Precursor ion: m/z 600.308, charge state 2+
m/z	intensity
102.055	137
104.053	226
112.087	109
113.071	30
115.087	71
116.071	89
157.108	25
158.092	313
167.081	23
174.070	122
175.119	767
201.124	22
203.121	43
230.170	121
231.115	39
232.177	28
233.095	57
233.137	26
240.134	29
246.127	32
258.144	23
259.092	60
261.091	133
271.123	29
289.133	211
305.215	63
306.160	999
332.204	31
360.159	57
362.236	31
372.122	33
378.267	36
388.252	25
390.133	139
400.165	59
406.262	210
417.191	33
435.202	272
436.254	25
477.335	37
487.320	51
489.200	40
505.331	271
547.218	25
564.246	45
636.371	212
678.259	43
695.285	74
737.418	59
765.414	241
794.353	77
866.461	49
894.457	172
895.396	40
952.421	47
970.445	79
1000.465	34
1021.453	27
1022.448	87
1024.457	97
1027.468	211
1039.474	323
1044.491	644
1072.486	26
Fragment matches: 102.055 imm(E), 104.053 imm(M), 112.087 imm(R-NH3), 157.108 y1-H2O, 158.092 y1-NH3, 175.119 y1, 203.121 internal VM-CO, 231.115 internal VM, 233.095 internal ME-CO, 259.092 internal EE, 261.091 internal ME, 289.133 y2-NH3, 305.215 whole tag, 306.160 y2, 360.159 internal VME, 372.122 internal MEE-H2O, 378.267 a1, 390.133 internal MEE, 406.262 b1, 417.191 y3-H2O, 435.202 y3, 477.335 a2, 487.320 b2-H2O, 489.200 internal VMEE, 505.331 b2, 547.218 y4-NH3, 564.246 y4, 636.371 b3, 678.259 y5-NH3, 695.285 y5, 737.418 a4, 765.414 b4, 794.353 y6, 866.461 a5, 894.457 b5
Possible identities:
1) (tmtpro)-TVMEEMR (confidence 99%)
Modified residues: a TMTpro tag on the N-terminus | Theoretical neutral mass: 1198.6011 Da | Explained intensity: 69% | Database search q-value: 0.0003 | Measured neutral mass: 1198.601 Da

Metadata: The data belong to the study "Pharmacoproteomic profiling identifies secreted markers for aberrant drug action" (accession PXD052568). This sample is of Homo sapiens origin. The sample: strain: HepaRG. Proteolysis: trypsin.